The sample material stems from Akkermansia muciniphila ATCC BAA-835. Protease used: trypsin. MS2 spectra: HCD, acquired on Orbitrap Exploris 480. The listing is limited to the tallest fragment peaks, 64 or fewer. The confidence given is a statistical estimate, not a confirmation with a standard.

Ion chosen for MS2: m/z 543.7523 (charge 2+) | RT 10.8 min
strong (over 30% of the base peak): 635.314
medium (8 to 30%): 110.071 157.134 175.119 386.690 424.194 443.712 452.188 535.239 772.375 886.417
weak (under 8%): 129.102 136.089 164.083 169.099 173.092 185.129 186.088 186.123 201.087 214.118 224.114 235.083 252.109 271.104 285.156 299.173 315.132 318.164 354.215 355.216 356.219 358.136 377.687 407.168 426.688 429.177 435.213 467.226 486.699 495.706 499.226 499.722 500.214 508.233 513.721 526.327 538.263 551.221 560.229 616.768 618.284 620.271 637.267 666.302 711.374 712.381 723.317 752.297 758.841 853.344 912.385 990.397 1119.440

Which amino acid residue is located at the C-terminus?
R, arginine.

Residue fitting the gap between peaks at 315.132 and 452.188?
A residue mass of 137.059, that of histidine (H), matches the observed gap of 137.056.

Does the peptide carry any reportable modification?
No.

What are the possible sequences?
  AENHPAYER - 99%

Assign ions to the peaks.
  175.119 y1
  467.226 y3
  538.263 y4
  635.314 y5
  318.164 y5^2
  772.375 y6
  386.690 y6^2
  886.417 y7
  443.712 y7^2
  508.233 y8^2
  201.087 b2
  315.132 b3
  452.188 b4
  912.385 b8
  618.284 y5-NH3
  377.687 y6-H2O^2
  499.226 y8-H2O^2
  499.722 y8-NH3^2
  173.092 a2
  424.194 a4
  535.239 parent-NH3^2
  169.099 int PA
  224.114 int NH-CO
  252.109 int NH
  110.071 immonium H

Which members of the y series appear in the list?
y1, y3, y4, y5, y6, y7 and y8.

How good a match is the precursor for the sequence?
Theoretical m/z = 543.7518, thus error = +0.9 ppm.